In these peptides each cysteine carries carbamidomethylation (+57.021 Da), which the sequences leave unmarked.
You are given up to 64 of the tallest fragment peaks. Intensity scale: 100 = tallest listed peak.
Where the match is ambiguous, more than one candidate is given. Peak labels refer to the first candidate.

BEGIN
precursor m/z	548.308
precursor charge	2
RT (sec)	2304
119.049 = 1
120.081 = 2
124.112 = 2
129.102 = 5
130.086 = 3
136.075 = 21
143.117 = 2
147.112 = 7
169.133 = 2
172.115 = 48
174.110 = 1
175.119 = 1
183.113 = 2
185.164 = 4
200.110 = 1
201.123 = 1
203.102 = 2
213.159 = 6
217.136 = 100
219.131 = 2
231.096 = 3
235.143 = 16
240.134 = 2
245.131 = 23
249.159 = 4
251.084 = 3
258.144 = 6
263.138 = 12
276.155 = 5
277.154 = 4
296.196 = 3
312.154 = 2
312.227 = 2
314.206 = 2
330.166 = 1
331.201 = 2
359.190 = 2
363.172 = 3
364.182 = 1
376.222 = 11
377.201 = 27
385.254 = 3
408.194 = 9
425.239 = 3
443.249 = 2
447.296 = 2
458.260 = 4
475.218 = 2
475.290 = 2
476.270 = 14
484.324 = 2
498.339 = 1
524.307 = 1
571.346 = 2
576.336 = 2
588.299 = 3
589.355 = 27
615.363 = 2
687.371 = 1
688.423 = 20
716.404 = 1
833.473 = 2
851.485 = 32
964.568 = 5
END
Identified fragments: 147.112 is y1, 276.155 is y2, 377.201 is y3, 476.270 is y4, 589.355 is y5, 688.423 is y6, 851.485 is y7, 964.568 is y8, 245.131 is b2, 408.194 is b3, 129.102 is y1-H2O, 130.086 is y1-NH3, 258.144 is y2-H2O, 359.190 is y3-H2O, 458.260 is y4-H2O, 571.346 is y5-H2O, 833.473 is y7-H2O, 217.136 is a2, 183.113 is int. VT-H2O, 185.164 is int. VL-CO, 201.123 is int. VT, 203.102 is int. TE-CO, 213.159 is int. VL, 231.096 is int. TE, 235.143 is int. YV-CO, 249.159 is int. LY-CO, 263.138 is int. YV, 277.154 is int. LY, 296.196 is int. LVT-H2O, 312.154 is int. VTE-H2O, 312.227 is int. VLV, 314.206 is int. LVT, 330.166 is int. VTE, 376.222 is int. LYV, 443.249 is int. LVTE, 475.290 is int. YVLV, 136.075 is imm. Y
Best candidate: MLYVLVTEK [0.99]
PTMs: none; Molecular formula: C51H86N10O14S; Theoretical neutral mass: 1094.6046 Da; Explained intensity: 80%; Backbone bonds with an ion: 8 of 8; Species: Homo sapiens

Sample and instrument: The sample was prepared from Homo sapiens. The fragmentation method was HCD.